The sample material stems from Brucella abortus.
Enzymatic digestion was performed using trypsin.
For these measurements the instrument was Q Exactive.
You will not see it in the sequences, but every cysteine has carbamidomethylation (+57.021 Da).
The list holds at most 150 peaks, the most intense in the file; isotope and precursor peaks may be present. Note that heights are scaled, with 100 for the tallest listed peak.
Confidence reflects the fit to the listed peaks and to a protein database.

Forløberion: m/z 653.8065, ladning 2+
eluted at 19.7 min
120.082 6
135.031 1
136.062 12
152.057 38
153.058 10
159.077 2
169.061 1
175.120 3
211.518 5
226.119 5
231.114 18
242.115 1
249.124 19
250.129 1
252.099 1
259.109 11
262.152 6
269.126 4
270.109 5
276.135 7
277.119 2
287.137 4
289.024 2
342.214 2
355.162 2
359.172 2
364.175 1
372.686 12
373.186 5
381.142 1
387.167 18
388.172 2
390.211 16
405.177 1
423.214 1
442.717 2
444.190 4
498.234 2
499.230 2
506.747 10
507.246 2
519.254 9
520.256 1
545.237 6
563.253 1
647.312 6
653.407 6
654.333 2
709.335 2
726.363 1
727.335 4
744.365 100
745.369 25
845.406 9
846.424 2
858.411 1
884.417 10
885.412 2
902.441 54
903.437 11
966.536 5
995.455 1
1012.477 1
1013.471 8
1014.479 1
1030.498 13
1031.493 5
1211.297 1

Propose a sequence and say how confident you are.
EFQGTPQEGASR (99%)

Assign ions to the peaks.
y1 = 175.120; y2 = 262.152; y4 = 390.211; y5 = 519.254; y6 = 647.312; y7 = 744.365; y7(2+) = 372.686; y8 = 845.406; y8(2+) = 423.214; y9 = 902.441; y10 = 1030.498; b2 = 277.119; b3 = 405.177; b5 = 563.253; y7-18 = 726.363; y7-17 = 727.335; y7-17(2+) = 364.175; y9-18 = 884.417; y9-18(2+) = 442.717; y10-18 = 1012.477; y10-17 = 1013.471; y10-18(2+) = 506.747; b2-18 = 259.109; b3-18 = 387.167; b4-18 = 444.190; b5-18 = 545.237; a2 = 249.124; internal GT = 159.077; internal PQ = 226.119; internal QGT-18 = 269.126; internal FQ = 276.135; internal QGT = 287.137; internal PQE = 355.162; imm(F) = 120.082; a2 isotope = 250.129; y7(2+) isotope = 373.186; b3-18 isotope = 388.172; y10-18(2+) isotope = 507.246; y5 isotope = 520.256; y7 isotope = 745.369; y9 isotope = 903.437; y10-17 isotope = 1014.479; y10 isotope = 1031.493

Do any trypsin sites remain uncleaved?
None were missed.

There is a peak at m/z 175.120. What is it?
The signal at m/z 175.120 is annotated y1: the last residue (R), charge 1+.

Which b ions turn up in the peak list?
b2, b3 and b5.

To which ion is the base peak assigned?
mz=744.365; ion=y7; description=the last 7 residues (PQEGASR), charge 1+